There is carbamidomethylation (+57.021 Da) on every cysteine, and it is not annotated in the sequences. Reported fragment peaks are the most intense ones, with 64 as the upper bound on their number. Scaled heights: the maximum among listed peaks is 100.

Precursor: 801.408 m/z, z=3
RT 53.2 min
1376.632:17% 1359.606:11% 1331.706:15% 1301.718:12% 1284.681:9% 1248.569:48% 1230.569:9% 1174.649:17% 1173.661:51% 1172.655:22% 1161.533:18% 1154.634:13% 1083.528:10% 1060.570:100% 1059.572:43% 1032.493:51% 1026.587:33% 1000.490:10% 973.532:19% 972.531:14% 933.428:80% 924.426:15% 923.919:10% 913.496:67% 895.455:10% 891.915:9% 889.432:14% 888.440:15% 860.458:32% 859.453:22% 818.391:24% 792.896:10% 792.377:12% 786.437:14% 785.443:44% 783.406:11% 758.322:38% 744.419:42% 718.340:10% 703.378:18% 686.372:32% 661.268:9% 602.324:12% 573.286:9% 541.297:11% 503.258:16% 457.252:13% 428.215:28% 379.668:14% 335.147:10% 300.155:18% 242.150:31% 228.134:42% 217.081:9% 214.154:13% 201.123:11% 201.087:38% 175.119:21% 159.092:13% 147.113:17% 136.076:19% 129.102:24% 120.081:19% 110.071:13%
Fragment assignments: 175.119 is y1 | 503.258 is y4 | 602.324 is y5 | 703.378 is y6 | 818.391 is y7 | 933.428 is y8 | 1032.493 is y9 | 1161.533 is y10 | 1248.569 is y11 | 1376.632 is y12 | 573.286 is b5 | 686.372 is b6 | 785.443 is b7 | 913.496 is b8 | 457.252 is b8^2+ | 1026.587 is b9 | 1154.634 is b10 | 792.896 is b14^2+ | 1230.569 is y11-H2O | 1359.606 is y12-NH3
Peptide: KLESDLVQIQSEVDDTVQEAR [0.99]
Formula: C100H168N28O40
Theoretical neutral mass: 2401.1973 Da
Share of listed intensity explained: 37%
Cleavages seen: 14 of 20
Apparently also in the isolation window: AEVQISIDANEAIVK (2+), giving 147.113 is y1 | 201.087 is b2 | 300.155 is b3 | 428.215 is b4 | 541.297 is b5 | 744.419 is y7 | 859.453 is y8 | 972.531 is y9 | 1059.572 is y10 | 1172.655 is y11

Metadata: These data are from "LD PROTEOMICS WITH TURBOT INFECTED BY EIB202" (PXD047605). Source organism: Scophthalmus maximus. Experimental condition: material: liver lipid droplets; time: 48 hours post-injection; treatment: PBS injection (control). Protease used: trypsin. Fragmentation: HCD; instrument: Q Exactive HF.